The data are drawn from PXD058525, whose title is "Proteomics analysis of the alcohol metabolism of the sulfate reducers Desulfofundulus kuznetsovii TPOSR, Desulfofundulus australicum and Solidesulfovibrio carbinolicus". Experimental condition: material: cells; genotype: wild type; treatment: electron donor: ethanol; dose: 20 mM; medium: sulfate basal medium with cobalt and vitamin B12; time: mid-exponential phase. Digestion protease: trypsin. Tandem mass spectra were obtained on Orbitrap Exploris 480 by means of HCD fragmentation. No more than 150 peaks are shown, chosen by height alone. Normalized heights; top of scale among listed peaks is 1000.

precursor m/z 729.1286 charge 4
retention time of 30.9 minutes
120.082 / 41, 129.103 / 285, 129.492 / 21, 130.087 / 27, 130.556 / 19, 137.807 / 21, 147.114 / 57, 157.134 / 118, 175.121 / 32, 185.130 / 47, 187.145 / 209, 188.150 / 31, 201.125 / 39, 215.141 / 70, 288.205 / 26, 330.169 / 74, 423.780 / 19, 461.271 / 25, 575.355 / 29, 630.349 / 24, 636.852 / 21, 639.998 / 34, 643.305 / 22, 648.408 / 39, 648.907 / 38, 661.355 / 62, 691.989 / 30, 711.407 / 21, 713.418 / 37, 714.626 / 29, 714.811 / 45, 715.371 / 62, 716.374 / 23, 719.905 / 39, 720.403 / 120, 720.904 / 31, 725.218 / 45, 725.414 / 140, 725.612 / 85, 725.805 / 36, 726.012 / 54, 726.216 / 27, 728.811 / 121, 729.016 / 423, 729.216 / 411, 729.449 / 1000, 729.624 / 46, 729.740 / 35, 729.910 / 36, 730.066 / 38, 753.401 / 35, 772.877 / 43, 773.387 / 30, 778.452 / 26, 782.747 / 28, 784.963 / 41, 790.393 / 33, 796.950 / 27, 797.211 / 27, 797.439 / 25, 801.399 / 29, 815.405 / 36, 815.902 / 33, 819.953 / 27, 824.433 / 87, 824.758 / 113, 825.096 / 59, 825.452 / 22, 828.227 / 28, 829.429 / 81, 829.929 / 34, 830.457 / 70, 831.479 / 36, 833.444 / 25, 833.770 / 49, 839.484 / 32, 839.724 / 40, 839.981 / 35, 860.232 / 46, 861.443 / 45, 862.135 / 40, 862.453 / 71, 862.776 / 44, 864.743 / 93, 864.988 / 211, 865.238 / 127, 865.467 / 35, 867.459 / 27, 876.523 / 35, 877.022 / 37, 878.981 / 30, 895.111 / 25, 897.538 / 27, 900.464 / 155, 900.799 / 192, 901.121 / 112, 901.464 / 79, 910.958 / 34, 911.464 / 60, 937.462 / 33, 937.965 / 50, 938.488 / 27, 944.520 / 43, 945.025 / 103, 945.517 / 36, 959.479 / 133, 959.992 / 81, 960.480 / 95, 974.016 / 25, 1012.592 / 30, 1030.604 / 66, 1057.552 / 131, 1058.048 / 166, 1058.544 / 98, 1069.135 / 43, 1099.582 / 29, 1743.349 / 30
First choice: TLDIGGDKPVPYLDTPREDNPFLGQR
How sure: 90%
Modifications: none
Molecular formula: C129H201N35O42
Calculated mass: 2912.4668 Da
Matched intensity: 22%
Backbone bonds with an ion: 10 of 25
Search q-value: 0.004
Measured neutral mass: 2912.485 Da
Order not shown by the fragments: T1-L2, G5-K8, P9-V10, T15-Q25
Ions assigned: Imm-F at 120.082 | y1 at 175.121 | a2 at 187.145 | a2 isotope at 188.150 | b2 at 215.141 | b3 at 330.169 | y16^3 at 639.998 | y12^2 at 715.371 | y13^2 at 772.877 | y22^3 at 824.433 | y14^2 at 829.429 | y14^2 isotope at 829.929 | b16-NH3^2 at 833.444 | y24^3 at 900.464 | y24^3 isotope at 900.799 | y15^2 at 910.958 | b17-NH3^2 at 911.464 | y16^2 at 959.479 | y18^2 at 1057.552 | y18^2 isotope at 1058.048 | y18^2 2nd isotope at 1058.544